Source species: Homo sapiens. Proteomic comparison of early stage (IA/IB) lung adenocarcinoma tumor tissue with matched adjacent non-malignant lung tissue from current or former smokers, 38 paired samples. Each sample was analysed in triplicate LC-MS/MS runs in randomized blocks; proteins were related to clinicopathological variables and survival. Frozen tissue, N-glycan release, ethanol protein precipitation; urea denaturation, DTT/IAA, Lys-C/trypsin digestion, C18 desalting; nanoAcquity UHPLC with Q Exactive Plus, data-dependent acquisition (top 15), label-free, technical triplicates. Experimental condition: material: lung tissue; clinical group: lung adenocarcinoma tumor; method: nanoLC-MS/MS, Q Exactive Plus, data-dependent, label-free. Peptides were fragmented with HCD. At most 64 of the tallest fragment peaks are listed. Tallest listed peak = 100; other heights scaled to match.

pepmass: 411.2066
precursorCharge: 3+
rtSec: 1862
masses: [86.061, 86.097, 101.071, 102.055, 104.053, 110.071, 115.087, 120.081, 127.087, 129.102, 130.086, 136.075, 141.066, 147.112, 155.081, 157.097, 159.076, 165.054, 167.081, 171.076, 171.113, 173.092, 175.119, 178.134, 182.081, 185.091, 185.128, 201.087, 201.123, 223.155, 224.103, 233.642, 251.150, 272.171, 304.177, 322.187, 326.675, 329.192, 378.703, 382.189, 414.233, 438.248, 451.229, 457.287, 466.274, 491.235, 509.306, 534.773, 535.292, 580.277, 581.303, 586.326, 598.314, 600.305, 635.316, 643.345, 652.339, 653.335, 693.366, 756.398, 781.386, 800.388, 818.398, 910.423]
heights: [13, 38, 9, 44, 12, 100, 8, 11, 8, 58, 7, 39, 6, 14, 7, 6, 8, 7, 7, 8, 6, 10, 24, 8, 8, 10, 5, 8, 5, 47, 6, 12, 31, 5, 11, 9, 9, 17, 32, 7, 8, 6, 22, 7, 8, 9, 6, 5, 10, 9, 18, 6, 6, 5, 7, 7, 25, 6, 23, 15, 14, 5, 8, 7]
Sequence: HIAEEADRKY (very strong)
Chemical formula: C53H82N16O18; Monoisotopic mass: 1230.5993 Da; Precursor mass error: -1.1 ppm; Intensity explained: 54%; Measured neutral mass: 1230.598 Da; Order taken from the database: H1-I2, R8-K9
Peak annotations: Imm-H = 110.071; a2 = 223.155; Imm-E = 102.055; Imm-Y = 136.075; Imm-L/I = 86.097; b2 = 251.150; y5 = 652.339; b4 = 451.229; y4 = 581.303; y6 = 781.386; y3++ = 233.642; b3-H2O = 304.177; int(AE-CO) = 173.092; y5++ = 326.675; b3 = 322.187; y8++ = 491.235; b5 = 580.277; y3 = 466.274; int(AE) = 201.087; y1 = 182.081; y7 = 910.423; y5-NH3 = 635.316; y6-H2O++ = 382.189; int(IA) = 185.128